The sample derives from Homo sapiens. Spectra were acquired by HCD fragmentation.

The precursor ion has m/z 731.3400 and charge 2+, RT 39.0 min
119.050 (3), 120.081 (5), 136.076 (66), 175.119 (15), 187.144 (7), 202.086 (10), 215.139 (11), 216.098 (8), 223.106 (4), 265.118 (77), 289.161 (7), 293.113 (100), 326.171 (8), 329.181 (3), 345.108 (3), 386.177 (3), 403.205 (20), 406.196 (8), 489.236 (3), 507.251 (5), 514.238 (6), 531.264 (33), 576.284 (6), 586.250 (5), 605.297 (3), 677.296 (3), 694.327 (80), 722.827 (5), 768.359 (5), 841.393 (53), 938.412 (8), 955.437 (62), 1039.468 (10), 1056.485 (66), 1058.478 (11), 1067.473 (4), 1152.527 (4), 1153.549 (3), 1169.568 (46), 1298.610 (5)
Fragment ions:
175.119 y1+ +R
289.161 y2+ +N
403.205 y3+ +N
531.264 y4+ +Q
694.327 y5+ +Y
841.393 y6+ +F
955.437 y7+ +N
1056.485 y8+ +T
1169.568 y9+ +L
1298.610 y10+ +E
293.113 b2+ +YE
406.196 b3+ +L
768.359 b6+ +TNF
386.177 y3-NH3+
514.238 y4-NH3+
677.296 y5-NH3+
938.412 y7-NH3+
576.284 y9-H2O++
489.236 b4-H2O+
265.118 a2+
722.827 parent-NH3++
187.144 int(LT-CO)
215.139 int(LT)
216.098 int(TN)
329.181 int(LTN)
120.081 Imm-F
136.076 Imm-Y
Sequences that fit:
1) YELTNFYQNNR: very high, 99%
Mods: none; Chemical formula: C65H92N18O21; Calculated monoisotopic mass: 1460.6684 Da; Precursor error: -2.0 ppm; Protein match: Cell cycle control protein 50B (TMEM30B, Q3MIR4)